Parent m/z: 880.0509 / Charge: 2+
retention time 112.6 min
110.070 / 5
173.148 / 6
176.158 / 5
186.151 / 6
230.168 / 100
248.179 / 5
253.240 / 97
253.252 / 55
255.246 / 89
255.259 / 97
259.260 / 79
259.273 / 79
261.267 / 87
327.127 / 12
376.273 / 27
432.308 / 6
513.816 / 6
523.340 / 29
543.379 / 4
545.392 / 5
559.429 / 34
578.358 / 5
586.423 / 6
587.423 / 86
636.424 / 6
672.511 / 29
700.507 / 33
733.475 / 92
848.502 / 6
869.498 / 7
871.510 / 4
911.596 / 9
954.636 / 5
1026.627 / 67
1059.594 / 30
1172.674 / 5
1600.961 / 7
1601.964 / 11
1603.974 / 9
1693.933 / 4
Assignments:
  230.168 intact tag
  327.127 int(PND)
  376.273 y1
  513.816 b5 2+
  523.340 y2
  559.429 a1
  587.423 b1
  636.424 y3
  672.511 a2
  700.507 b2
  733.475 y4
  848.502 y5
  911.596 b4
  1026.627 b5
  1059.594 y7
  1172.674 y8
Sequences that fit:
- (tmt)-K(tmt)LPNDPLFK(tmt) | 0.99
Modifications: a TMT 6/10/11-plex tag on the N-terminus, a TMT 6/10/11-plex tag on K1 and a TMT 6/10/11-plex tag on K9
Precursor error: -7.9 ppm
Matched intensity: 45%
Protein's organism: Mytilus galloprovincialis
Precursor neutral mass: 1758.087 Da
Order taken from the database: P3-N4

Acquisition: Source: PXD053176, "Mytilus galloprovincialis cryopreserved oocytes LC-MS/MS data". The biological source of the sample is Mytilus galloprovincialis. The sample: material: oocytes; multiplexed conditions: seawater control, DMSO 1.5 M, ethylene glycol 1.5 M, each cryoprotectant with flash freezing or monitored slow freezing; fraction: 7. Digestion enzyme: trypsin. The mass spectrometer was LTQ Orbitrap Elite.